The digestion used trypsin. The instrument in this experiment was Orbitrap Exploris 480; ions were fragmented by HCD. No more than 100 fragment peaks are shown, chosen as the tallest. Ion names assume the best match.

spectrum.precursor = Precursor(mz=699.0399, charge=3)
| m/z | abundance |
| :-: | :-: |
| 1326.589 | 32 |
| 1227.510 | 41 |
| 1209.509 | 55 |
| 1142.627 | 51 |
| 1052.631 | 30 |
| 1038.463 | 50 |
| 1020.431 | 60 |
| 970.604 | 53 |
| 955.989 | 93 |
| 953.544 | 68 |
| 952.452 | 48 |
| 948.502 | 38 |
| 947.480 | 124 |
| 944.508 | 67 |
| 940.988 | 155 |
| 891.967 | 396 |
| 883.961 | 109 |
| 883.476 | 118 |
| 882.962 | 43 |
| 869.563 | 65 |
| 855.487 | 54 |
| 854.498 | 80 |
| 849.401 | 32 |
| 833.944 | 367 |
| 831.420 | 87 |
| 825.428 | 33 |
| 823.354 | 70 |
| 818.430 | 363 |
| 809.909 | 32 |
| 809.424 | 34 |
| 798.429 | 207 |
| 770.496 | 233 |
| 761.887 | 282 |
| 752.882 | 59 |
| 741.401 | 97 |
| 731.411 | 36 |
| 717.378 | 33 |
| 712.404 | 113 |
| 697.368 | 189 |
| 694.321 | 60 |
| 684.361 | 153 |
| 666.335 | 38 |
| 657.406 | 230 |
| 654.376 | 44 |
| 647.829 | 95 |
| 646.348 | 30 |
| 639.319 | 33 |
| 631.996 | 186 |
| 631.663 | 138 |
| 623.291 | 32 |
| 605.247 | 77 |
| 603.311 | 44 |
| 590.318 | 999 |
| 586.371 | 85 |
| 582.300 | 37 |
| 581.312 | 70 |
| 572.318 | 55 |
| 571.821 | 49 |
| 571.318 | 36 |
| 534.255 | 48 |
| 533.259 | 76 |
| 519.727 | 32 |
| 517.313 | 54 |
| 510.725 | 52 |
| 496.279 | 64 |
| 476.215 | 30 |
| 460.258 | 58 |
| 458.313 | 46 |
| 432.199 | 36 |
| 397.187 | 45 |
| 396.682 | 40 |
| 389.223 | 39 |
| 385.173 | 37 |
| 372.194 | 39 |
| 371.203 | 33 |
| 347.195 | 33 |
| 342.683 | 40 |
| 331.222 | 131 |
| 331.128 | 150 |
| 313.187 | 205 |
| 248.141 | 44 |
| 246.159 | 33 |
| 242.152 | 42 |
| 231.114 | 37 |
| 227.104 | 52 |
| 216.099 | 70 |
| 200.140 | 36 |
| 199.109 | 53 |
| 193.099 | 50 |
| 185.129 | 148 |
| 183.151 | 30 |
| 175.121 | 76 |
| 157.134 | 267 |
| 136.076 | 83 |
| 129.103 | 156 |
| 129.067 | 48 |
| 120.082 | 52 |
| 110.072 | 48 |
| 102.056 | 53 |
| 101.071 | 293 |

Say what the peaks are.
101.071,imm(Q)
102.056,imm(E)
110.072,imm(H)
120.082,imm(F)
157.134,a2
175.121,y1
185.129,b2
242.152,int LQ
313.187,b3
331.222,y2
342.683,y5^2
389.223,int LQF
460.258,b4
496.279,int PLGLD
581.312,y10-H2O^2
590.318,y10^2
639.319,y11-NH3^2
647.829,y11^2
666.335,y5-H2O
684.361,y5
697.368,y12^2
752.882,y13-H2O^2
761.887,y13^2
809.424,y14-H2O^2
809.909,y14-NH3^2
818.430,y14^2
825.428,b15^2
882.962,y15-H2O^2
891.967,y15^2
947.480,y16-NH3^2
952.452,y8-NH3
955.989,y16^2

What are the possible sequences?
ALQFLEVDPLGLDHTDRR
ID confidence: high, 99%
Other possibilities: -
Likely co-fragmented peptide: EHIENAEQSLLNALGEAKE, 3+, precursor 699.02. Ions: y3 347.195, y5 533.259, y6 646.348, b6 694.321, y7 717.378, y8 831.420, y9 944.508